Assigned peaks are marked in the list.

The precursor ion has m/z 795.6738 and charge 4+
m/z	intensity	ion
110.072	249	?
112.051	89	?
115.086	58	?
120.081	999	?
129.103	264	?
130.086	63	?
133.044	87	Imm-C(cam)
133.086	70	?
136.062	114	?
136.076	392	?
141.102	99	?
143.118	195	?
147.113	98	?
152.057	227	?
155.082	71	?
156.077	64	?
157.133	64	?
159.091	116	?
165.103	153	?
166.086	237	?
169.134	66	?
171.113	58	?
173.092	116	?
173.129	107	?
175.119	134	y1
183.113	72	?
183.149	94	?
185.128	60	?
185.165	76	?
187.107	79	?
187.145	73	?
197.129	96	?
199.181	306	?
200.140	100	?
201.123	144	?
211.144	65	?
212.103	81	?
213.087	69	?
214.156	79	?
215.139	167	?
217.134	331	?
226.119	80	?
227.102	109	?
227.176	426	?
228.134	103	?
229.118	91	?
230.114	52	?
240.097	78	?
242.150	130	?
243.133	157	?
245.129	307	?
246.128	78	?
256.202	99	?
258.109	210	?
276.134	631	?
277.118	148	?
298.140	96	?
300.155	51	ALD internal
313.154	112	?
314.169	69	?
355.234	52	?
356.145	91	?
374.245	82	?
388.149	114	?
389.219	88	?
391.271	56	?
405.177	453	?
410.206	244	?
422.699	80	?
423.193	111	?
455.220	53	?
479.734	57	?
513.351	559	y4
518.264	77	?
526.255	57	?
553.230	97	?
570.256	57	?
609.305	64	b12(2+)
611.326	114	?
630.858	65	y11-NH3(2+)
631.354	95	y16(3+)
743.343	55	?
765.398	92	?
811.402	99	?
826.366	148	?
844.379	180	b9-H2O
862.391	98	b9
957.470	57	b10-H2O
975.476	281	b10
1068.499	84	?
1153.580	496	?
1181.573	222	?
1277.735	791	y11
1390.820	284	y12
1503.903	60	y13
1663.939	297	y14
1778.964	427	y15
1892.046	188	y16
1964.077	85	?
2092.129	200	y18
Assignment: [Carbamidomethyl]-KDGSASGTTLLEALDC[Carbamidomethyl]ILPPTRPTDKPLR, doubtful or KD[Carbamidomethyl]GSASGTTLLEALDC[Carbamidomethyl]ILPPTRPTDKPLR, doubtful
The site of the modification is ambiguous.

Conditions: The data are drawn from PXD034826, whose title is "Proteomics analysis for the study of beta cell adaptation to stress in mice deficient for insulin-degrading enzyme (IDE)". The sample was obtained from Mus musculus. The study asks how deficiency of insulin-degrading enzyme (IDE) affects protein homeostasis and the unfolded protein response in pancreatic beta cells. Islets from three IDE knockout and three wild-type non-obese diabetic (NOD) mice were compared by label-free proteomics, each sample injected three times. Islets (~100 per mouse) lysed in RIPA, ethanol-precipitated, reduced/alkylated (TCEP/CAA), trypsin digested; nanoLC on 50 cm C18 column, 180 min gradient, Q Exactive Plus, top-10 data-dependent HCD, triplicate injections. The sample: strain: NOD; material: pancreatic islets. The protease here was trypsin. Peaks come from MaxQuant's processed lists, in which most multiply charged fragments are given as 1+.